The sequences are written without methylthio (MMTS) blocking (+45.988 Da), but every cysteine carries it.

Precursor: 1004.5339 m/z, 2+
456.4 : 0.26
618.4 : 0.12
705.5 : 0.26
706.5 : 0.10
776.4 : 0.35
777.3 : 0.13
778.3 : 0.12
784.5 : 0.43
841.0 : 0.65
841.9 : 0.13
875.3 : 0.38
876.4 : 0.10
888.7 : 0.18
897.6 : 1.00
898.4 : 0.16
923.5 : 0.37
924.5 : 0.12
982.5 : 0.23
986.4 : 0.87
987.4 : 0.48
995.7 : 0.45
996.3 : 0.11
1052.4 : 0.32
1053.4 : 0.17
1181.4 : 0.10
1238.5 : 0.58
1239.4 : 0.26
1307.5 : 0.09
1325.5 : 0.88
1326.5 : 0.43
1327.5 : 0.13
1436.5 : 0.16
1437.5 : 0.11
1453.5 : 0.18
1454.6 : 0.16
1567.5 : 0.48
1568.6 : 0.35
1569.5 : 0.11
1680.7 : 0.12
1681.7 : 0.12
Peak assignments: y5+ at 618.4, y6+ +S at 705.5, y7+ +A at 776.4, y8+ +F at 923.5, y9+ +E at 1052.4, y10+ +E at 1181.4, y11+ +G at 1238.5, y12+ +S at 1325.5, y13+ +Q at 1453.5, y14+ +N at 1567.5, y14++ at 784.5, y15+ +L at 1680.7, y15++ at 841.0, y16++ +L at 897.6, y12-H2O+ at 1307.5, y13-NH3+ at 1436.5, parent-H2O++ at 995.7, parent-NH3++ at 996.3, y6+ isotope at 706.5, y7+ isotope at 777.3, y8+ isotope at 924.5, y9+ isotope at 1053.4, y11+ isotope at 1239.4, y12+ isotope at 1326.5, y13-NH3+ isotope at 1437.5, y13+ isotope at 1454.6, y14+ isotope at 1568.6, y15+ isotope at 1681.7
Top hit: TLLLNQSGEEFASTELKK
Confidence in the match: 99%
Modifications: none
Calculated mass: 2007.0524 Da
Error: +0.4 ppm
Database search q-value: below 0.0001
Protein: Lamin (BEMITA_LOCUS12440, A0A9P0F6I9)
Protein positions: 540-557
Order not fixed by the main ion series: T1-L2, T14-K18

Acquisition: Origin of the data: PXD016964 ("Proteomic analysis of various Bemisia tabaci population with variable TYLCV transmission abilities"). Species: Bemisia tabaci. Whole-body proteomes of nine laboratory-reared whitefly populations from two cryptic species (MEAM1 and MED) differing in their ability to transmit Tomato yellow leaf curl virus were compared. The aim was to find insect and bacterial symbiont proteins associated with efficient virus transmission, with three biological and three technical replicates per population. Adults ground in liquid nitrogen, TCA-acetone precipitation, urea solubilisation, DTT reduction, MMTS blocking, trypsin digestion, SPE desalting; nanoLC C18 on LTQ Orbitrap Velos, top-10 DDA, triplicate injections with blanks. Conditions of this sample: material: whole adult insects; medium: cotton seedlings. The enzyme used for digestion was trypsin. Tandem mass spectra were obtained on LTQ Orbitrap Velos. MS2 resolution: low (0.5 m/z tolerance).